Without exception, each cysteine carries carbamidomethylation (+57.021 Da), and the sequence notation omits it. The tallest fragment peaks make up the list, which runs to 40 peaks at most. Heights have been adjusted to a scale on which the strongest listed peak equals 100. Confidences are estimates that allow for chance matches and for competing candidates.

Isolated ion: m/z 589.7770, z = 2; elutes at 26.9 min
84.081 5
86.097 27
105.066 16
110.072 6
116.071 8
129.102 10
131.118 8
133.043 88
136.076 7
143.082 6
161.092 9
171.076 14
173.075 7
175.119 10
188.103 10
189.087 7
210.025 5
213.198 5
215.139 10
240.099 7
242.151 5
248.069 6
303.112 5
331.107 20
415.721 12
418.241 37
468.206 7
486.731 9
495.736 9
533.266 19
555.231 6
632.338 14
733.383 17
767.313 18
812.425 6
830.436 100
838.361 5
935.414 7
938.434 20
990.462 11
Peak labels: 175.119 [y1], 418.241 [y4], 533.266 [y5], 632.338 [y6], 733.383 [y7], 830.436 [y8], 415.721 [y8 2+], 990.462 [y9], 495.736 [y9 2+], 189.087 [b2], 812.425 [y8-H2O], 486.731 [y9-H2O 2+], 171.076 [b2-H2O], 331.107 [b3-H2O], 161.092 [a2], 133.043 [immonium C(cam)]
Candidate peptides:
1. STCPTVDGVSR (99%)
Modified residues: only the fixed ones; Calculated mass: 1177.5397 Da; Share of listed intensity explained: 64%; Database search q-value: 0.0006; Stretches of unproven order: S1-T2, G8-S10

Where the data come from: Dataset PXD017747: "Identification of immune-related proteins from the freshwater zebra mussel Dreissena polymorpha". Derived from Dreissena polymorpha. Proteins were proteolysed with trypsin. The data come from Q Exactive HF.